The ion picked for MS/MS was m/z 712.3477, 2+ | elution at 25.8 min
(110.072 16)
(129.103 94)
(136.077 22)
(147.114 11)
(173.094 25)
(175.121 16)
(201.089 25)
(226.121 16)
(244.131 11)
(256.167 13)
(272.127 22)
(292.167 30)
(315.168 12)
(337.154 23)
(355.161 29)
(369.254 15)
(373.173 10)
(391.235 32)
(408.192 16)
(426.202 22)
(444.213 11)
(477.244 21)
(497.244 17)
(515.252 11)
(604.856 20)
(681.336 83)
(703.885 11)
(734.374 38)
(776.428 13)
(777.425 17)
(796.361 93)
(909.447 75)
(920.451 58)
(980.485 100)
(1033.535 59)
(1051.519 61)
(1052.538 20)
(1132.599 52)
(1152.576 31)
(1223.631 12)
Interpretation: EAATAALDGFSGTGR
Estimated confidence: very strong, 99%
Modifications: none
Molecular formula: C59H94N18O23
Calculated monoisotopic mass: 1422.6739 Da
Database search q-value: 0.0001
Source protein: Replication restart protein PriA (priA, A0A1M6BQB5)
Observed mass: 1422.681 Da
Fragment matches:
  175.121 y1
  477.244 y5
  681.336 y7
  796.361 y8
  909.447 y9
  980.485 y10
  1051.519 y11
  1152.576 y12
  1223.631 y13
  201.089 b2
  272.127 b3
  373.173 b4
  444.213 b5
  515.252 b6
  355.161 b4-H2O
  426.202 b5-H2O
  497.244 b6-H2O
  173.094 a2
  244.131 a3
  256.167 AAL internal
  315.168 AATA internal

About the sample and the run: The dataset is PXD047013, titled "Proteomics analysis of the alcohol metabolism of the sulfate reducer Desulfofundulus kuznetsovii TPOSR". Sample: Desulfofundulus sp. TPOSR. Sample details: strain: TPOSR (DSM 110707); genome: GCF_011393055.1; material: cells; treatment: lactate (20 mM) as electron donor; time: mid-exponential phase. Cleaved with trypsin. Fragment spectra were generated by HCD and measured on Orbitrap Exploris 480.